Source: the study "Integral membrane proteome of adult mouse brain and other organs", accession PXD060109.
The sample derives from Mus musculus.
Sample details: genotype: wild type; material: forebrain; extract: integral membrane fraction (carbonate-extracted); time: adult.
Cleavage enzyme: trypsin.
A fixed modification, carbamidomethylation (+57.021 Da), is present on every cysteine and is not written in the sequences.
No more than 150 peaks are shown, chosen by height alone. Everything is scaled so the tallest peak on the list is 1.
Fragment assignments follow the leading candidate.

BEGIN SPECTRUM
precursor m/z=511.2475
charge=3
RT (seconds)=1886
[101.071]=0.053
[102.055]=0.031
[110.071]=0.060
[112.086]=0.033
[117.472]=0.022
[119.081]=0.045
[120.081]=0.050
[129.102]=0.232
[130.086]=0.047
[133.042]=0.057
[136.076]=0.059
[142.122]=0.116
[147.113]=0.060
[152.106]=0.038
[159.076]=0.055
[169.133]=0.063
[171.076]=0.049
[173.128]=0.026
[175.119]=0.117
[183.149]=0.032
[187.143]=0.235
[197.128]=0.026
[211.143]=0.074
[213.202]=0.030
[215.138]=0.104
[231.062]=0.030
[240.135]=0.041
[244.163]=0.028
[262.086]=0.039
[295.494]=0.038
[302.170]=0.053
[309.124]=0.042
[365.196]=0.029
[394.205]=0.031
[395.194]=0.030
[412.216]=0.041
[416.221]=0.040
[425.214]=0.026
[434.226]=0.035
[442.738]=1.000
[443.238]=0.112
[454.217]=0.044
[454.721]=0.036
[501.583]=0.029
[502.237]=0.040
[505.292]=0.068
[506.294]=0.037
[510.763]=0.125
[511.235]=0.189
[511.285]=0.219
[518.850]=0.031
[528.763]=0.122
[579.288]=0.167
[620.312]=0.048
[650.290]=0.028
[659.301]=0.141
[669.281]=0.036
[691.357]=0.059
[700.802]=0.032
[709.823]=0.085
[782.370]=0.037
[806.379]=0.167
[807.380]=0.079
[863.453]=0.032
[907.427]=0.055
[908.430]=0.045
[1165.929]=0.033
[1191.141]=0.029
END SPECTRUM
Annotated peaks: 175.119 = y1 +R, 416.221 = y4 +PGS, 394.205 = y8 2+, 442.738 = y9 2+ +P, 528.763 = y11 2+ +GD, 579.288 = y12 2+ +T, 659.301 = y13 2+ +C, 709.823 = y14 2+ +T, 215.138 = b2 +LT, 434.226 = y9-NH3 2+, 650.290 = y13-H2O 2+, 197.128 = b2-H2O, 187.143 = a2, 159.076 = internal TG, 262.086 = internal TC, 112.086 = immonium R-NH3, 133.042 = immonium C(cam), 443.238 = y9 2+ M+1
Top candidate: LTCTGDPGASRPGSR
Estimated confidence: confident, 99%
Modified residues: only the fixed ones
Chemical formula: C60H102N22O23S
Precursor error: -0.1 ppm
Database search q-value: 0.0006
Protein: non-specific serine/threonine protein kinase (Lmtk3, A0A3B2WCD2)
Location: 1345-1359
Taxon: Mus musculus